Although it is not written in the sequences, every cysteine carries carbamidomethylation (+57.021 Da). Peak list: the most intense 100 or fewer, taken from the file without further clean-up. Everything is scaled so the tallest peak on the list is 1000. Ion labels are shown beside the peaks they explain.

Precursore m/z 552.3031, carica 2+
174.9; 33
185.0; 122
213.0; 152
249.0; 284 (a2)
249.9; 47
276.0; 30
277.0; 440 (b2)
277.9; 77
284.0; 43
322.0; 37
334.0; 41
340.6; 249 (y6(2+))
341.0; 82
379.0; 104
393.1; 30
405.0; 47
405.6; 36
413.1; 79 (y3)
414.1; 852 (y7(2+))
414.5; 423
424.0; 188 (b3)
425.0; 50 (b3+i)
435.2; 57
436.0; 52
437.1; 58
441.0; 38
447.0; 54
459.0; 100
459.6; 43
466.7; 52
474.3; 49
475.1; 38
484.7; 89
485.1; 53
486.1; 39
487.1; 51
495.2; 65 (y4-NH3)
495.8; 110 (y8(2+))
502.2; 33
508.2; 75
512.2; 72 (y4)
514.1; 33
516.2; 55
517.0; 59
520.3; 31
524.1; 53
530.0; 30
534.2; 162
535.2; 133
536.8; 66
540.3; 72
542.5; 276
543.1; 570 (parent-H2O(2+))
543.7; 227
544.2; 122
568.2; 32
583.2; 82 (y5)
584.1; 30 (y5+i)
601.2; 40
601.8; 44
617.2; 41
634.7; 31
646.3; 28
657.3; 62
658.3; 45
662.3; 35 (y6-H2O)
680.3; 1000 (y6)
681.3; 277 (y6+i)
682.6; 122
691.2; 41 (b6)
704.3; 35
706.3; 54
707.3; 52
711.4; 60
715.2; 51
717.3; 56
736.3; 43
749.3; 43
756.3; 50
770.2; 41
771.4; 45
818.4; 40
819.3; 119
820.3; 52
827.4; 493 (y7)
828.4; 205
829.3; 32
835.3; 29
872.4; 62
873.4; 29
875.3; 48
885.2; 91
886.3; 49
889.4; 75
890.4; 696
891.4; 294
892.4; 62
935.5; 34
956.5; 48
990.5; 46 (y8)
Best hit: IYFPAVHTR (0.99)
Formula: C53H78N14O12 | Calculated monoisotopic mass: 1102.5924 Da | Explained intensity: 44% | Neutral mass: 1102.592 Da | Order taken from the database: H7-R9

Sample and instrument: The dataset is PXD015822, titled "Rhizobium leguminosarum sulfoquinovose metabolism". Taxon: Rhizobium cf. leguminosarum. The proteins underwent trypsin digestion. The peptide ions were fragmented by CID; the mass spectrometer was LTQ Orbitrap Elite. The fragment scans are low resolution (about ±0.5 m/z).